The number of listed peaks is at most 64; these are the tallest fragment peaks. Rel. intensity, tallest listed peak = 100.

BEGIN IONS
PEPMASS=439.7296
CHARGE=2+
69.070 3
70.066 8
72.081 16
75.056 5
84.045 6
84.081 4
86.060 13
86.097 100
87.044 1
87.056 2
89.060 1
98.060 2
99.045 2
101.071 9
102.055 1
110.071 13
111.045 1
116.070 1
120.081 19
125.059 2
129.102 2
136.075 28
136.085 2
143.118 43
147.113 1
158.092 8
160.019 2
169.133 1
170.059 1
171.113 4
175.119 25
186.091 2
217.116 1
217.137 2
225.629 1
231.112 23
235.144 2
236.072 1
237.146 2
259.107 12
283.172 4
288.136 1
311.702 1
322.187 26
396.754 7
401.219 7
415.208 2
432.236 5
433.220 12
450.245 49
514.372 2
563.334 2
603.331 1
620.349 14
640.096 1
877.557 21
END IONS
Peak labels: 84.045 (a1), 86.097 (immonium L/I), 101.071 (immonium Q), 120.081 (immonium F), 143.118 (int. GI-CO), 158.092 (y1-NH3), 171.113 (int. GI), 175.119 (y1), 231.112 (a2), 259.107 (b2), 288.136 (a3), 322.187 (y2), 432.236 (y3-H2O), 433.220 (y3-NH3), 450.245 (y3), 563.334 (y4), 620.349 (y5)
Call: (-17.03)-QFGIQFR
Reliability: 0.99
Calculated monoisotopic mass: 877.4446 Da | Precursor mass error: +0.0 ppm | Explained intensity: 68% | Protein: Reelin (RELN, P78509) | Position in protein: 834-840 | Taxon: Homo sapiens | Residues whose order the peaks leave open: Q1-F2

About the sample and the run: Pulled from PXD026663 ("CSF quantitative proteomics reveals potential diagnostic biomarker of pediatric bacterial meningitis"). This sample is of Homo sapiens origin. Conditions of this sample: material: cerebrospinal fluid. Digestion: trypsin. Spectrometer: Q Exactive. The software merged each recognised isotope cluster into one peak at charge 1.